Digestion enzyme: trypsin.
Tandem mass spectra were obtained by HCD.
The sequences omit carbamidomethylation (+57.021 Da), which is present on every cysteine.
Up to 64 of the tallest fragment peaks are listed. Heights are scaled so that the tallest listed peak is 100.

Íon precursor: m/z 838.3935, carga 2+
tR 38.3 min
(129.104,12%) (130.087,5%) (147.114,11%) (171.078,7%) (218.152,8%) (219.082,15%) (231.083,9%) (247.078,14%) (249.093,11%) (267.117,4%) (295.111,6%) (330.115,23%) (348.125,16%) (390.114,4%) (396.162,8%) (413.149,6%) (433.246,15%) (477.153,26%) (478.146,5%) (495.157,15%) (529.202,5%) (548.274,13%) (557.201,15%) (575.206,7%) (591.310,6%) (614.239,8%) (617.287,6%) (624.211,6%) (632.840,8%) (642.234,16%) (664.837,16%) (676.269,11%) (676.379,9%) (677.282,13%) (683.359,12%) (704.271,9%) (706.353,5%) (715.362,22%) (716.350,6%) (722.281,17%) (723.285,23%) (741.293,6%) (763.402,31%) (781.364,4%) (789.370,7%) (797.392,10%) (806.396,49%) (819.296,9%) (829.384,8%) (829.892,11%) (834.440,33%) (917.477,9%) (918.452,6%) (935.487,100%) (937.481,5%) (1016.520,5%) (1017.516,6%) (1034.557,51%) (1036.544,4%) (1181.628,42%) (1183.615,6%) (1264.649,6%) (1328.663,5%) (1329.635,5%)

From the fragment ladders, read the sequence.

A neutral mass of 1674.772 Da follows from the precursor at m/z 838.3935 with charge 2+.

y series, reading in from the C-terminus, initial value water plus a proton (19.018):
y1 147.114: +128.096 = K
y2 218.152: +71.038 = A
y4 433.246: +215.094 = perhaps N + T, or Q + S (order unknown)
y5 548.274: +115.028 = D
y7 763.402: +215.128 = perhaps K + S (order unknown)
y8 834.440: +71.038 = A
y9 935.487: +101.047 = T
y10 1034.557: +99.070 = V
y11 1181.628: +147.071 = F
y12 1328.663: +147.035 = M(+15.99)
How far from the last y ion to MH+? 347.12 = an open gap

The b ions, taken from the N-terminus, build up from a proton (1.007):
b2 247.078: +246.071 = perhaps D + M (order unknown)
b3 348.125: +101.047 = T
b4 495.157: +147.032 = M(+15.99)
b5 642.234: +147.077 = F

Sequence with mass gaps: [gap 246.071]TM[+15.9949]FVTA[gap 215.128]D[gap 215.094]AK.

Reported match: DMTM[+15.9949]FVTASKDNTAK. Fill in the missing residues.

The gap of 246.071 is DM, calculated 246.067.
The gap of 215.128 is SK, calculated 215.127.
The gap of 215.094 is NT, calculated 215.091.
Whole peptide: calculated 1674.759 Da, measured 1674.772.

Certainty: 99%
Ions assigned:
y9 935.487
y10 1034.557
precursor-CH4SO++ 806.396
y11 1181.628
y8 834.440
y7 763.402
b4-H2O 477.153
b3-H2O 330.115
b6-H2O 723.285
y13++ 715.362
b3 348.125
y12++ 664.837
b5 642.234
b4 495.157
a2 219.082
y4 433.246
b2 247.078
y5 548.274
y13-CH4SO++ 683.359
y1-H2O 129.104
precursor-H2O++ 13C 829.892
y1 147.114
internal-TM[+15.9949] 249.093
y9-H2O 917.477
internal-TM[+15.9949]-H2O 231.083
precursor-H2O++ 829.384
a5 614.239
y2 218.152
internal-TM[+15.9949]F 396.162
y12-CH4SO++ 632.840
internal-M[+15.9949]F 295.111
y1-NH3 130.087
y13-H2O++ 706.353
y12 1328.663
internal-M[+15.9949]F-CO 267.117